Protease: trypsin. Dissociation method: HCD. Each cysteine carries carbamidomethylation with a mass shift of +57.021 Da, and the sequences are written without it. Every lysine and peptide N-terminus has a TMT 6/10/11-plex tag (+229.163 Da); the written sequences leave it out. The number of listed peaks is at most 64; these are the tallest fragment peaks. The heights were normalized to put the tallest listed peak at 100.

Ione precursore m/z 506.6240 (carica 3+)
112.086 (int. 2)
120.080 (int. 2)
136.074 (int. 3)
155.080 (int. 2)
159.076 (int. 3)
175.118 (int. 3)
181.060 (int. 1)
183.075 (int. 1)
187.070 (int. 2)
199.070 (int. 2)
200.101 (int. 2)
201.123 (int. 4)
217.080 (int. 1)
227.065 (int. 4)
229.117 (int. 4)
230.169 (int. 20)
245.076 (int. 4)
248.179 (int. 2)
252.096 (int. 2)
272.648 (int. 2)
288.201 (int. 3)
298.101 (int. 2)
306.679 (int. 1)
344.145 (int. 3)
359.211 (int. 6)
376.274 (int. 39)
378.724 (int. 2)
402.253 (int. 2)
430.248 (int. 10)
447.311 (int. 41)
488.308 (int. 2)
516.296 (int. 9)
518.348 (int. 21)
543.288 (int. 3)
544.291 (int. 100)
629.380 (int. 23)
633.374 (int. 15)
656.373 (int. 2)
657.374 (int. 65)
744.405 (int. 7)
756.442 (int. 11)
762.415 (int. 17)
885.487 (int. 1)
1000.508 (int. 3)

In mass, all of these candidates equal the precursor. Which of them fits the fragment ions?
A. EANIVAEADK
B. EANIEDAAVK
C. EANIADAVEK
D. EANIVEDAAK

Choose D, EANIVEDAAK. Count the b and y ions that match: 7 for A, 5 for B, 5 for C and 12 for D.

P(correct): 99%
Assignments:
- internal DA-CO, 159.08
- internal DA, 187.07
- internal VE-CO, 201.12
- internal ED-CO, 217.08
- internal ED-H2O, 227.07
- internal VE, 229.12
- tag ion, 230.17
- internal ED, 245.08
- internal VED, 344.15
- b1, 359.21
- y1, 376.27
- a2, 402.25
- b2, 430.25
- y2, 447.31
- a3, 516.30
- y3, 518.35
- b3, 544.29
- a4, 629.38
- y4, 633.37
- b4, 657.37
- y5-H2O, 744.41
- b5, 756.44
- y5, 762.42
- b6, 885.49
- b7, 1000.51